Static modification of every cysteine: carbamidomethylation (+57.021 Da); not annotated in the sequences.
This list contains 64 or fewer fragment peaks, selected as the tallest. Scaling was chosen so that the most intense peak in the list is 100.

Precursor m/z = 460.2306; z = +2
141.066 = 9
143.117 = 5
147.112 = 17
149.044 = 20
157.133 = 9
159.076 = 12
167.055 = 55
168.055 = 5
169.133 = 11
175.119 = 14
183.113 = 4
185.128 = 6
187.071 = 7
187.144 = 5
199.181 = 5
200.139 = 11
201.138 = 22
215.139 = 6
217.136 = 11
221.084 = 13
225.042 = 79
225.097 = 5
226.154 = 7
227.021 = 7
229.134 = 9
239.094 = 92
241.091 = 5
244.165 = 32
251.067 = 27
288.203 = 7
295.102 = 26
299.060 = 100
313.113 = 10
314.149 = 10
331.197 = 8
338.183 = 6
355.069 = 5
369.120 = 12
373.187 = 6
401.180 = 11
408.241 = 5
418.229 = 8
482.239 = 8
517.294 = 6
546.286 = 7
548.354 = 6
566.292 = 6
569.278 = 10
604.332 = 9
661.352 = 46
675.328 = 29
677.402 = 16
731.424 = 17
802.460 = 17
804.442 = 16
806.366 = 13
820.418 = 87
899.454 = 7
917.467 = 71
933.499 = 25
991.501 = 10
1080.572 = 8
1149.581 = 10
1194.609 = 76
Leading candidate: LMEEELR (prob. 0.90)
Modifications: none; Chemical formula: C38H66N10O14S; Calculated monoisotopic mass: 918.4481 Da; From protein: Cingulin-like protein 1 (CGNL1, Q0VF96); Position in protein: 1016-1022
Explained peaks: 175.119 y1 | 217.136 a2 | 288.203 y2 | 546.286 y4 | 675.328 y5 | 806.366 y6

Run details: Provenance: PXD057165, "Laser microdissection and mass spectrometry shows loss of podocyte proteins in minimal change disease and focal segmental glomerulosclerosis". Sample species: Homo sapiens. Observational proteomic study comparing podocyte proteins in laser-microdissected glomeruli from kidney biopsies of adults with minimal change disease and primary focal segmental glomerulosclerosis against membranous nephropathy (proteinuric control) and time-zero kidney transplant biopsies (nonproteinuric control). Each case was processed and analysed separately by label-free LC-MS/MS. Conditions of this sample: material: kidney glomeruli (laser-microdissected, FFPE biopsy); clinical group: membranous nephropathy. Proteolysis: trypsin. Note that the instrument was Q Exactive.